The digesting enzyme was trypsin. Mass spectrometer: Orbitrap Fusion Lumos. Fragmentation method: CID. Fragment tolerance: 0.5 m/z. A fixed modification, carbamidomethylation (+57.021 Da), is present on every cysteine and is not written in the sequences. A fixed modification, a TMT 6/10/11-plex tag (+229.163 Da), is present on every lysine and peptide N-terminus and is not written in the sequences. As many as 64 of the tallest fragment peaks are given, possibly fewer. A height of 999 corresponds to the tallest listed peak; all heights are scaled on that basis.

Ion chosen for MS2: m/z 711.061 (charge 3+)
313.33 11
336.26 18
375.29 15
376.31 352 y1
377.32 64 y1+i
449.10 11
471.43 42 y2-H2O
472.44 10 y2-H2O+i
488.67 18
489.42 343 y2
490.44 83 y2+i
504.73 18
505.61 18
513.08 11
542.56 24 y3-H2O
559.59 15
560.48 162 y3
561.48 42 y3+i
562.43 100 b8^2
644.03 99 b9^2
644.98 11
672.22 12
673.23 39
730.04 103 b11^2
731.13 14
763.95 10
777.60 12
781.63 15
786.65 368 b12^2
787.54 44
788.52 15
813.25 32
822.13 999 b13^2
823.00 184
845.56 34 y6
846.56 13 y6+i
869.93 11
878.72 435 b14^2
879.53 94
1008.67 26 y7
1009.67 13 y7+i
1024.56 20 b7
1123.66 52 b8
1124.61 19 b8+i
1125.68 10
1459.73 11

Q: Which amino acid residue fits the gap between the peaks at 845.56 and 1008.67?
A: Gap of 163.11 observed, consistent with residue mass 163.06 for tyrosine (Y).

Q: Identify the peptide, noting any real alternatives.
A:
* YTSSLDQVYGDLALK	99%

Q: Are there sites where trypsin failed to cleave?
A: No, none.

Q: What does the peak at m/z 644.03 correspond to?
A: m/z 644.03, ion b9^2, the first 9 residues (YTSSLDQVY), charge 2+.

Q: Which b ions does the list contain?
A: b7, b8, b9, b11, b12, b13 and b14.

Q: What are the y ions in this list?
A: y1, y2, y3, y6 and y7.